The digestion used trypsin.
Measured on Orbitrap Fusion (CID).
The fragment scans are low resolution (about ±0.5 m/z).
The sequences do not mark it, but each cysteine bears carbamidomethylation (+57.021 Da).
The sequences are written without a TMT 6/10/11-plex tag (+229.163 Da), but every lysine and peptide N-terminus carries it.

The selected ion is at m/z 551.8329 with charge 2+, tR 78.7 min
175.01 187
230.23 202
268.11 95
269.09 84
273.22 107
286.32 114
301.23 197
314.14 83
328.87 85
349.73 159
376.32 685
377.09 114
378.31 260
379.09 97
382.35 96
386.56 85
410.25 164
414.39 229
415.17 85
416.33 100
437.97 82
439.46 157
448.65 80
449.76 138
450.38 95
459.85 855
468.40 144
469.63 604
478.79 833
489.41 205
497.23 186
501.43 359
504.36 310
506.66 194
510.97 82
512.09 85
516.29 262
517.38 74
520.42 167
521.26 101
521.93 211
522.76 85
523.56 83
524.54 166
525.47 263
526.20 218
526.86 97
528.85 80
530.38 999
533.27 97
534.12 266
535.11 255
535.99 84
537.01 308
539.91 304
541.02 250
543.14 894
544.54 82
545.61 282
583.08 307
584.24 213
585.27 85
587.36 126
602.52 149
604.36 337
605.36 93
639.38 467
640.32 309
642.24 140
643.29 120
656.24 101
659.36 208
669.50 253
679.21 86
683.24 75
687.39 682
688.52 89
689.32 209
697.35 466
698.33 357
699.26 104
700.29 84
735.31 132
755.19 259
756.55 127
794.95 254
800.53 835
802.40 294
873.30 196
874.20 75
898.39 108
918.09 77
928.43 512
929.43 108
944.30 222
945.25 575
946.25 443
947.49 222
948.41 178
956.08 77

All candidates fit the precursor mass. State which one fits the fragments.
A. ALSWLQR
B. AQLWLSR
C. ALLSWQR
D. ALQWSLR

ALSWLQR, listed as A.

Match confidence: firm
Assignments:
* 543.14 = precursor-H2O^2+
* 800.53 = b5
* 687.39 = b4
* 928.43 = b6
* 501.43 = b3
* 802.40 = y6
* 414.39 = b2
* 689.32 = y5
* 301.23 = b1
* 175.01 = y1
* 602.52 = y4
* 929.43 = b6 isotope
* 273.22 = a1
* 416.33 = y3
* 688.52 = b4 isotope